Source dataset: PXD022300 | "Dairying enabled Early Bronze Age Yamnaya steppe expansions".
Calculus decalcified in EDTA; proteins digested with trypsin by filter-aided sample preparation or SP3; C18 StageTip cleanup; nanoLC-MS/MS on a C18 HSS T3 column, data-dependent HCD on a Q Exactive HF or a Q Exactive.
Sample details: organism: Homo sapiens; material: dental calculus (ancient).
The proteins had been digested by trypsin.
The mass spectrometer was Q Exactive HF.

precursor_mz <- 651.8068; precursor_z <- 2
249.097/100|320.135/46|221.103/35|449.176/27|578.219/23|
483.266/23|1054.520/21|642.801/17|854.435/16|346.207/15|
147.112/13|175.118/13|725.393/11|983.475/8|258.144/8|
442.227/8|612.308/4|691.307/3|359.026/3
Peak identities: 147.112 y1 +K, 346.207 y3 +AQ, 483.266 y4 +H, 612.308 y5 +E, 725.393 y6 +L, 854.435 y7 +E, 983.475 y8 +E, 1054.520 y9 +A, 249.097 b2 +(-17.03)-QH, 320.135 b3 +A, 449.176 b4 +E, 578.219 b5 +E, 691.307 b6 +L, 258.144 y2-NH3, 221.103 a2, 642.801 precursor-H2O++
Sequences that fit: {"(-17.03)-QHAEELEHAQK": "99%"}
Chemical formula: C55H83N17O20
Mass error: -0.8 ppm
Matched intensity: 94%
Backbone bonds with an ion: 8 of 10
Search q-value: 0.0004
Order not fixed by the main ion series: Q1-H2, A9-Q10